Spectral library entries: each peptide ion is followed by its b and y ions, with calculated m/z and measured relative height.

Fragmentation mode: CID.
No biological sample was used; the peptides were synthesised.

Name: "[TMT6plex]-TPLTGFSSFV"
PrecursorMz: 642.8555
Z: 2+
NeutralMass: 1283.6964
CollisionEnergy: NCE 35
msms:
  265.155: 0.38  # y2
  331.218: 0.38  # b1
  439.219: 0.38  # y4
  541.355: 0.50  # b3
  699.424: 0.12  # b5
  744.356: 0.38  # y7
  846.492: 1.00  # b6
  933.524: 0.25  # b7
  954.493: 0.63  # y9
  1020.556: 0.63  # b8

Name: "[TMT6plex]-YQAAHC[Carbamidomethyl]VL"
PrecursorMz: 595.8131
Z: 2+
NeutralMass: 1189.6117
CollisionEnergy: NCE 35
msms:
  391.201: 0.06  # y3
  400.716: 0.19  # b5 2+
  480.732: 1.00  # b6 2+
  521.292: 0.04  # b2
  528.260: 0.07  # y4
  530.266: 0.99  # b7 2+
  663.366: 0.15  # b4
  800.425: 0.20  # b5

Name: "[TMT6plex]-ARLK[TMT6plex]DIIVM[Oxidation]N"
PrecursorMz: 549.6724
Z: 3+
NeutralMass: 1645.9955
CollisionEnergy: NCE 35
msms:
  280.096: 0.07  # y2
  379.165: 0.07  # y3
  457.308: 0.33  # b2
  521.842: 1.00  # b5 2+
  570.393: 0.07  # b3
  578.384: 0.13  # b6 2+
  605.333: 0.13  # y5
  634.926: 0.33  # b7 2+
  684.461: 0.27  # b8 2+
  757.978: 0.27  # b9 2+

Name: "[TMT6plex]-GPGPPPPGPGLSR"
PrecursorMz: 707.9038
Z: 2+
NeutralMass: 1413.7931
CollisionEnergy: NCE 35
msms:
  262.151: 0.02  # y2
  287.192: 0.46  # b1
  342.195: 0.02  # y7 2+
  375.235: 0.02  # y3
  384.244: 0.08  # b2
  390.722: 0.10  # y8 2+
  432.257: 0.02  # y4
  439.248: 0.09  # y9 2+
  441.266: 1.00  # b3
  487.775: 0.30  # y10 2+
  516.285: 0.02  # y11 2+
  529.309: 0.14  # y5
  538.319: 0.31  # b4
  564.812: 0.13  # y12 2+
  586.331: 0.11  # y6
  635.371: 0.15  # b5
  683.383: 0.28  # y7
  732.424: 0.01  # b6
  780.436: 0.38  # y8
  829.477: 0.02  # b7
  877.489: 0.65  # y9
  886.498: 0.40  # b8
  974.542: 1.00  # y10
  983.551: 0.34  # b9
  1031.563: 0.11  # y11
  1040.573: 0.11  # b10
  1128.616: 0.89  # y12
  1153.657: 0.11  # b11
  1240.689: 0.21  # b12

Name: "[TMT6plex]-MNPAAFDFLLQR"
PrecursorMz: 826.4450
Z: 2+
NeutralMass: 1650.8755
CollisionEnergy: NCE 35
msms:
  303.178: 0.01  # y2
  361.211: 0.15  # b1
  416.262: 0.02  # y3
  475.254: 0.33  # b2
  529.346: 0.03  # y4
  572.306: 0.03  # b3
  643.344: 0.10  # b4
  676.414: 1.00  # y5
  714.381: 0.17  # b5
  791.441: 0.06  # y6
  861.449: 0.07  # b6
  938.509: 0.08  # y7
  976.476: 0.80  # b7
  1009.547: 0.10  # y8
  1080.584: 0.04  # y9
  1123.544: 0.09  # b8
  1177.636: 0.45  # y10
  1236.628: 0.10  # b9
  1291.679: 0.26  # y11
  1349.713: 0.07  # b10
  1477.771: 0.06  # b11

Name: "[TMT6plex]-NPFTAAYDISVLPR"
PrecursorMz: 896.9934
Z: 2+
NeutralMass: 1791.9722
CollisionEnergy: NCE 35
msms:
  272.172: 0.02  # y2
  344.213: 0.31  # b1
  385.256: 0.03  # y3
  441.266: 0.04  # b2
  484.324: 0.02  # y4
  571.356: 0.09  # y5
  588.334: 0.10  # b3
  676.864: 0.01  # y12 2+
  684.440: 1.00  # y6
  689.382: 0.13  # b4
  760.419: 0.16  # b5
  799.467: 0.07  # y7
  831.456: 0.21  # b6
  962.531: 0.11  # y8
  994.520: 0.09  # b7
  1033.568: 0.17  # y9
  1104.605: 0.19  # y10
  1109.547: 0.68  # b8
  1205.652: 0.19  # y11
  1222.631: 0.06  # b9
  1309.663: 0.03  # b10
  1352.721: 0.09  # y12
  1408.731: 0.02  # b11
  1449.774: 0.71  # y13
  1521.815: 0.06  # b12
  1618.868: 0.01  # b13

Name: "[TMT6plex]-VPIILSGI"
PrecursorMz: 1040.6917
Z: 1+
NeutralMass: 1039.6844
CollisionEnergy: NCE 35
msms:
  329.239: 0.27  # b1
  389.239: 0.03  # y4
  426.291: 0.04  # b2
  502.324: 0.03  # y5
  539.375: 0.37  # b3
  652.460: 0.79  # b4
  712.460: 0.62  # y7
  765.544: 1.00  # b5
  852.576: 0.70  # b6
  909.597: 0.33  # b7

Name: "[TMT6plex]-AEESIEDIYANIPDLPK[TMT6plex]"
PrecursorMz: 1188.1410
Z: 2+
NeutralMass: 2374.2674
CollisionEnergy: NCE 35
msms:
  376.276: 0.17  # y1
  430.250: 0.03  # b2
  473.328: 0.48  # y2
  559.292: 0.10  # b3
  586.413: 0.67  # y3
  646.325: 0.07  # b4
  701.440: 0.01  # y4
  759.409: 0.09  # b5
  798.492: 1.00  # y5
  888.451: 0.14  # b6
  911.576: 0.12  # y6
  1003.478: 0.69  # b7
  1025.619: 0.18  # y7
  1096.656: 0.19  # y8
  1116.562: 0.54  # b8
  1259.720: 0.22  # y9
  1279.625: 0.29  # b9
  1350.663: 0.21  # b10
  1372.804: 0.21  # y10
  1464.706: 0.35  # b11
  1487.831: 0.07  # y11
  1577.790: 0.90  # b12
  1616.873: 0.06  # y12
  1789.869: 0.27  # b14
  1816.989: 0.02  # y14
  1902.953: 0.13  # b15

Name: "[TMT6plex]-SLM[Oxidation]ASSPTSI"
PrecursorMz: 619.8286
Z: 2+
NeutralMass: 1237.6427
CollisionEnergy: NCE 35
msms:
  219.134: 0.04  # y2
  417.234: 0.62  # y4
  430.286: 0.03  # b2
  504.266: 0.23  # y5
  577.322: 0.08  # b3
  591.298: 0.08  # y6
  648.359: 0.08  # b4
  662.336: 0.04  # y7
  735.391: 0.25  # b5
  809.371: 0.03  # y8
  822.423: 1.00  # b6
  1020.523: 0.13  # b8

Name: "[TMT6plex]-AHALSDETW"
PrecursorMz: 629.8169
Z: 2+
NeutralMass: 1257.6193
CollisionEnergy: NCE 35
msms:
  205.097: 0.06  # y1
  301.207: 0.02  # b1
  306.145: 0.19  # y2
  311.697: 0.02  # b4 2+
  355.213: 0.04  # b5 2+
  412.727: 0.42  # b6 2+
  435.187: 0.02  # y3
  438.266: 0.09  # b2
  477.248: 0.71  # b7 2+
  479.717: 0.02  # y8 2+
  509.303: 0.14  # b3
  527.772: 1.00  # b8 2+
  550.214: 0.02  # y4
  622.387: 0.27  # b4
  709.419: 0.11  # b5
  750.330: 0.03  # y6
  821.368: 0.05  # y7
  824.446: 0.14  # b6
  953.489: 0.31  # b7
  958.427: 0.02  # y8
  1054.537: 0.08  # b8

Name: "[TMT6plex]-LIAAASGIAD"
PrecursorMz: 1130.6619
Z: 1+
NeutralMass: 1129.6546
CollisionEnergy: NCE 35
msms:
  343.254: 0.08  # b1
  456.338: 0.22  # b2
  527.375: 0.33  # b3
  598.413: 0.45  # b4
  669.450: 0.49  # b5
  756.482: 0.34  # b6
  813.503: 0.64  # b7
  926.587: 1.00  # b8
  997.624: 0.69  # b9